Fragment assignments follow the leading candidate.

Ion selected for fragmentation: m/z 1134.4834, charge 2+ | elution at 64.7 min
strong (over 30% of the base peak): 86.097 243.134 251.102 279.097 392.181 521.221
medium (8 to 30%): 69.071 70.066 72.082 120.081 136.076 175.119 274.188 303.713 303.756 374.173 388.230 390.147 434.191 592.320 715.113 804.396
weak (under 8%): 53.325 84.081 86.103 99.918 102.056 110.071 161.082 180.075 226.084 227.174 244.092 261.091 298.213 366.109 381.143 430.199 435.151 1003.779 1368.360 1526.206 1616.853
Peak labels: imm(P) = 70.066, imm(V) = 72.082, imm(L/I) = 86.097, imm(E) = 102.056, imm(F) = 120.081, imm(Y) = 136.076, y1 = 175.119, IE internal = 243.134, a2 = 251.102, EM internal = 261.091, y2 = 274.188, b2 = 279.097, b3-H2O = 374.173, y3 = 388.230, b3 = 392.181, FGDD internal = 435.151, b4 = 521.221, y5 = 592.320, y7 = 804.396
Assignment: DYIEMFGDDYNTPDGFNVR, probability 0.90
Modified residues: none
Molecular formula: C100H138N24O35S
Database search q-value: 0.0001
Protein: UDP-glucose 4-epimerase (FTRO_0070890, A0A3F3H110)
Taxon: Fructobacillus tropaeoli

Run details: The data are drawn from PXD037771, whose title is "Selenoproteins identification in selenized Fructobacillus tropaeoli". Material from Fructobacillus tropaeoli was analysed. Conditions of this sample: strain: CRL 2034; material: cell-free extract; medium: MRSf; time: 24 h growth; extract: size-exclusion chromatography selenium peak fraction, trypsin digest. The digest was prepared with trypsin. Fragmentation: HCD; instrument: Q Exactive HF.